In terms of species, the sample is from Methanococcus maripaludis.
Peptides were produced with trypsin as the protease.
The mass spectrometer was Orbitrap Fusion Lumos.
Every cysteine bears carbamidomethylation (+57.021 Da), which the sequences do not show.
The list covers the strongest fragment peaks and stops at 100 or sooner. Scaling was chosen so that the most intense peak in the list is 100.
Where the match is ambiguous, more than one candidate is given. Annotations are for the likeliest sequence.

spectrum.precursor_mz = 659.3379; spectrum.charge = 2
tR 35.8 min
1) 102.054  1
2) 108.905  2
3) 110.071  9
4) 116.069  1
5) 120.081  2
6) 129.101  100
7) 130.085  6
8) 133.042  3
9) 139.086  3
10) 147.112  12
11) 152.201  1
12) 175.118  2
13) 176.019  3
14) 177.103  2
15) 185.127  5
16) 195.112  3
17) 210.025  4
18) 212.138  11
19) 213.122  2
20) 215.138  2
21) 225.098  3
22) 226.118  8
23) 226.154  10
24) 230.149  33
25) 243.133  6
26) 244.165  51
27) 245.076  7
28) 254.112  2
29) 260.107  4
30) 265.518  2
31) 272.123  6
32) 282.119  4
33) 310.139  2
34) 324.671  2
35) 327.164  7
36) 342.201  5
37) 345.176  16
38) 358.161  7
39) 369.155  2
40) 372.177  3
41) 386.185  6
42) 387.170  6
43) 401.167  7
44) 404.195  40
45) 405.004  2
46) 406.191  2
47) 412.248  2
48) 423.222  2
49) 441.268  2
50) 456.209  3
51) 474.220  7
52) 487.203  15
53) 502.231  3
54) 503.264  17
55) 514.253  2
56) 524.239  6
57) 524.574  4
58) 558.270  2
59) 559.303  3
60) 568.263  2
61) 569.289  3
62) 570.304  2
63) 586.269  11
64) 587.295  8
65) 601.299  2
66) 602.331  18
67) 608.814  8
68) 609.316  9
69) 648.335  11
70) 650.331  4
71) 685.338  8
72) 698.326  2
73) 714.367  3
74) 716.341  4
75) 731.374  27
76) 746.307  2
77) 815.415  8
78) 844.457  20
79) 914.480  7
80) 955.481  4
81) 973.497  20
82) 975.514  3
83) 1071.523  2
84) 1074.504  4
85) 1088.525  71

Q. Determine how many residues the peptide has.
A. The peptide has 11 residues.

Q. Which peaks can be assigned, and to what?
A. 147.112 = y1; 244.165 = y2; 404.195 = y3; 503.264 = y4; 602.331 = y5; 731.374 = y6; 844.457 = y7; 973.497 = y8; 1088.525 = y9; 608.814 = y10^2; 230.149 = b2; 345.176 = b3; 474.220 = b4; 716.341 = b6; 815.415 = b7; 914.480 = b8; 1074.504 = b9; 129.101 = y1-H2O; 130.085 = y1-NH3; 226.154 = y2-H2O; 386.185 = y3-H2O; 387.170 = y3-NH3; 955.481 = y8-H2O; 212.138 = b2-H2O; 213.122 = b2-NH3; 327.164 = b3-H2O; 456.209 = b4-H2O; 569.289 = b5-H2O; 698.326 = b6-H2O; 650.331 = precursor-H2O^2; 215.138 = int EL-CO; 243.133 = int EL; 245.076 = int DE; 260.107 = int VC; 342.201 = int LEV; 358.161 = int DEL; 372.177 = int ELE; 441.268 = int LEVV; 487.203 = int DELE; 102.054 = immonium E; 133.042 = immonium C(cam); 609.316 = y10^2 13C

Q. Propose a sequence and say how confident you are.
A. TKDELEVVCPK (very high)

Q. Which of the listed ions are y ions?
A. y1, y2, y3, y4, y5, y6, y7, y8, y9 and y10.

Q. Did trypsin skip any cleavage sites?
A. 1 altogether: after K2.